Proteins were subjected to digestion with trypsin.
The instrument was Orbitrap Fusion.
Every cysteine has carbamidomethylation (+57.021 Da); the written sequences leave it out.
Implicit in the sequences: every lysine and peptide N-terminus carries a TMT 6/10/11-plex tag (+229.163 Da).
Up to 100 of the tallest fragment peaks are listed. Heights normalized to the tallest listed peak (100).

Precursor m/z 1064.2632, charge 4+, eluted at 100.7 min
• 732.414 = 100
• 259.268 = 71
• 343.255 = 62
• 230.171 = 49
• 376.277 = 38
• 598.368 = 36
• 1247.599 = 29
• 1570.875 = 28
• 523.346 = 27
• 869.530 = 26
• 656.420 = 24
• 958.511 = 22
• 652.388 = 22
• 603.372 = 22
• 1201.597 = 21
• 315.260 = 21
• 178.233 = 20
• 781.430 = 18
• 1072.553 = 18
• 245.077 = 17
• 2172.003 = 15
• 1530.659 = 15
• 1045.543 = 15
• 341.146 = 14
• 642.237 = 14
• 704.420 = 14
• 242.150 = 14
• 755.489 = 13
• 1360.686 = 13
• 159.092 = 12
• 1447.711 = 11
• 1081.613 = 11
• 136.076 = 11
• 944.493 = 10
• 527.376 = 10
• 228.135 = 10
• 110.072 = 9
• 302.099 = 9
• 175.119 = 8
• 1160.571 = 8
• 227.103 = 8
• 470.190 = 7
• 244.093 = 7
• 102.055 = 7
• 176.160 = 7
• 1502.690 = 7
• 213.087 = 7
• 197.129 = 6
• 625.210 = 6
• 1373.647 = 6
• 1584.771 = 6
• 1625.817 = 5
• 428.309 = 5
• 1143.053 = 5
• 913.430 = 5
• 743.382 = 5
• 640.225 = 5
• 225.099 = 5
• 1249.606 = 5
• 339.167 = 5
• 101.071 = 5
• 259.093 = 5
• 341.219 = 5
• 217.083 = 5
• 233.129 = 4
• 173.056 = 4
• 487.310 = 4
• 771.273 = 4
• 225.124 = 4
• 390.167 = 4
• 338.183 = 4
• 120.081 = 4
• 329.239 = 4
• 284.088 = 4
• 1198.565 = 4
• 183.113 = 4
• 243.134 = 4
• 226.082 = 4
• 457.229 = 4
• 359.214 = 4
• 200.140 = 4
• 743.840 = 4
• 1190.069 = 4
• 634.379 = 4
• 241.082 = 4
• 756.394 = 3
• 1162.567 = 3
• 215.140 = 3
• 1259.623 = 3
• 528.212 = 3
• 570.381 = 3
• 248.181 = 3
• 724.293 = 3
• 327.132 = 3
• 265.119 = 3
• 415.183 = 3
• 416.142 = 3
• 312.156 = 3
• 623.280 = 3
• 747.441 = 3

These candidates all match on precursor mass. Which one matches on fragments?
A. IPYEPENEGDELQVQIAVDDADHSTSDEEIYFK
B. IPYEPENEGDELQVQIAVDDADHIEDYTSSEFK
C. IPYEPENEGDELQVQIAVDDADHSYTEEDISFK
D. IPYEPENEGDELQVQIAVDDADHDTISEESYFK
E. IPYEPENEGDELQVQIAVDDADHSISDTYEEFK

Best fit: E

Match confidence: near certain
Assigned peaks: 101.07 Imm-Q, 102.06 Imm-E, 110.07 Imm-H, 120.08 Imm-F, 136.08 Imm-Y, 173.06 internal GD, 200.14 internal QV-CO, 215.14 internal EL-CO, 217.08 internal DT, 225.10 internal HS, 225.12 internal EL-H2O, 226.08 internal EN-H2O, 227.10 internal EP, 228.14 internal QV, 230.17 cleaved tag, 241.08 internal EE-H2O, 242.15 internal LQ, 243.13 internal EL, 244.09 internal EN, 245.08 internal DE, 259.09 internal EE, 265.12 internal TY, 284.09 internal EGD-H2O, 302.10 internal EGD, 315.26 a1, 338.18 internal HSI, 341.15 internal PEN, 341.22 internal LQV, 343.26 b1, 376.28 y1, 390.17 internal PYE, 415.18 internal GDEL, 416.14 internal NEGD, 470.19 internal EPEN, 523.35 y2, 603.37 b3, 634.38 y3-H2O, 642.24 internal PENEGD, 652.39 y3, 704.42 a4, 732.41 b4, 781.43 y4, 944.49 y5, 958.51 b6, 1045.54 y6, 1072.55 b7, 1160.57 y7, 1201.60 b8, 1247.60 y8, 1360.69 y9, 1373.65 b10, 1447.71 y10, 1502.69 b11, 1584.77 y11